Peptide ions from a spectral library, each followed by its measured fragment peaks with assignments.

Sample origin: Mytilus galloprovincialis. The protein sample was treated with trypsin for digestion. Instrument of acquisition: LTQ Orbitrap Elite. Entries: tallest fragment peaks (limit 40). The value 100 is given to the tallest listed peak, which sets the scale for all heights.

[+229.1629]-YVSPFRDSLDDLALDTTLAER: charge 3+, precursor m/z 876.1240
[175.1184:50] <y1>
[230.1699:39] <tag ion>
[253.2411:74]
[255.2608:53]
[257.2545:51]
[261.2682:76]
[365.2373:21] <a1>
[393.2322:23] <b1>
[492.2986:20] <b2>
[579.3323:58] <b3>
[690.3776:100] <y6>
[805.4009:31] <y7>
[895.7137:14]
[918.4816:31] <y8>
[984.7955:14]
[987.5652:14]
[989.5148:26] <y9>
[992.0347:13]
[1037.9476:12]
[1077.5503:20] <b7-NH3>
[1102.6097:64] <y10>
[1191.2069:12]
[1217.6246:47] <y11>
[1230.2119:11]
[1254.5979:17]
[1290.4448:18]
[1332.6471:29] <y12>
[1351.3091:13]
[1369.6277:17]
[1376.9639:13]
[1390.7771:11]
[1445.7095:22]
[1487.7076:13]
[1507.7142:13] <b11-NH3>
[1524.7407:19] <b11>
[1532.7656:23] <y14>
[1547.0425:12]
[1802.7655:15]
[1923.6465:15]
[1949.3679:15]
Confidence: very strong